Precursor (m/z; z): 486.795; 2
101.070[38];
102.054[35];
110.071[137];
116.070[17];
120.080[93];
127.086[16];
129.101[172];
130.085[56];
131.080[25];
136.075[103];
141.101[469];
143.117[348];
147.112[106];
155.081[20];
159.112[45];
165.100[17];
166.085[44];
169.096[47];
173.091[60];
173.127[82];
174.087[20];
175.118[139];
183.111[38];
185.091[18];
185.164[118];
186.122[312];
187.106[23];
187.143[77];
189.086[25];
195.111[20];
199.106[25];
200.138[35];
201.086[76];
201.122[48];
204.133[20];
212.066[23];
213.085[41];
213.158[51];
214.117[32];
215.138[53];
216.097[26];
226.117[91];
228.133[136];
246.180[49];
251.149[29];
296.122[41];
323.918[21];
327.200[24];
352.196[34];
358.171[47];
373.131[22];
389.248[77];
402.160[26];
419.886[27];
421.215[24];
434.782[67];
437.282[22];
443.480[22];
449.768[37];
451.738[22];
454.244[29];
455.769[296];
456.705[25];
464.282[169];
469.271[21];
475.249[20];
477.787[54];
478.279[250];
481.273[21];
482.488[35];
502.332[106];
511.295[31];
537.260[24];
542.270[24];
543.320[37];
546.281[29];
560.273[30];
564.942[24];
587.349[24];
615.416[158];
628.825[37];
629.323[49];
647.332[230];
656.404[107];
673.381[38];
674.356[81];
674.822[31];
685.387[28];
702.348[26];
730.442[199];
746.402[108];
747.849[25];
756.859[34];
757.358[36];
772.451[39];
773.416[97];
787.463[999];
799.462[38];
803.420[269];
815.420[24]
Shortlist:
1. (cam)-KGDIITIR 0.70
2. K(cam)GDIITIR 0.20
From protein: Myelin P2 protein (PMP2, P02689) | Residues: 46-53 | Taxon: Homo sapiens
Explained peaks under the best match: y1 175.118, b1 186.122, b2-NH3 226.117, b3 358.171, y3 389.248, precursor-H2O++ 477.787, precursor-NH3++ 478.279, y4 502.332, y5 615.416, b6 685.387, y6 730.442, y7 787.463

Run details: Material from Homo sapiens was analysed. Proteolysis was carried out with trypsin. The peptide ions were fragmented by HCD; the mass spectrometer was Orbitrap Fusion Lumos.